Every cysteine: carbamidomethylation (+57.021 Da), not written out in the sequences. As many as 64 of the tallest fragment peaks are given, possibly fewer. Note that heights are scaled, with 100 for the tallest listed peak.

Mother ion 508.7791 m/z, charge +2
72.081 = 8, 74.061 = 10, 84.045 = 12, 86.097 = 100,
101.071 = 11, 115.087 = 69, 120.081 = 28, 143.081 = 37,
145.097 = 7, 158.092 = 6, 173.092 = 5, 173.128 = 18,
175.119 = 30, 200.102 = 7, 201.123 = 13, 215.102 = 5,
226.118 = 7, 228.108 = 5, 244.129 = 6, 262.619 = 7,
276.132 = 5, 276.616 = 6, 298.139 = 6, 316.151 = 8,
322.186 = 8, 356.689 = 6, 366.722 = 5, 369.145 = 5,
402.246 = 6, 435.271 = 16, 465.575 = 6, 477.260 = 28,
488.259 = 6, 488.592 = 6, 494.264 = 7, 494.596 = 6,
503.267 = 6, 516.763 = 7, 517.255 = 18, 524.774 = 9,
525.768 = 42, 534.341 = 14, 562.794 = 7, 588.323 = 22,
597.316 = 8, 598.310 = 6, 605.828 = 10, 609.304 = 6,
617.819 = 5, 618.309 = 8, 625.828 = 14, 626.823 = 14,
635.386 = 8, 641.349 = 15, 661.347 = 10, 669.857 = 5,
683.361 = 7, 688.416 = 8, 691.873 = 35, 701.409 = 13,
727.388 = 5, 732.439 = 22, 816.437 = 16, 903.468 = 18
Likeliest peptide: ISDIWNLR - 99%
Calculated monoisotopic mass: 1015.5451 Da
Error: -1.4 ppm
Share of listed intensity explained: 29%
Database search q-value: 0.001
From protein: Tetratricopeptide repeat protein (PBR_1362, D8DUN9)
Protein positions: 90-97
Species: Segatella baroniae
Measured neutral mass: 1015.544 Da
Specificity: one end was not made by the enzyme
Ions assigned: immonium L/I = 86.097, y1 = 175.119, y4 = 588.323, a2 = 173.128, y7 = 903.468, y6 = 816.437, y5 = 701.409, b2 = 201.123, b3 = 316.151, y3 = 402.246, y1-NH3 = 158.092, b3-H2O = 298.139

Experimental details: The specimen is from Segatella baroniae B14. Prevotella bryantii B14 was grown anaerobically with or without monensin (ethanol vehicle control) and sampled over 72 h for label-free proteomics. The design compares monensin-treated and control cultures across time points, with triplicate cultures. Experimental condition: strain: B14; material: cells; medium: M2-B. Peptides were generated by digestion with trypsin. The spectra come from Q Exactive HF, and fragmentation was by HCD.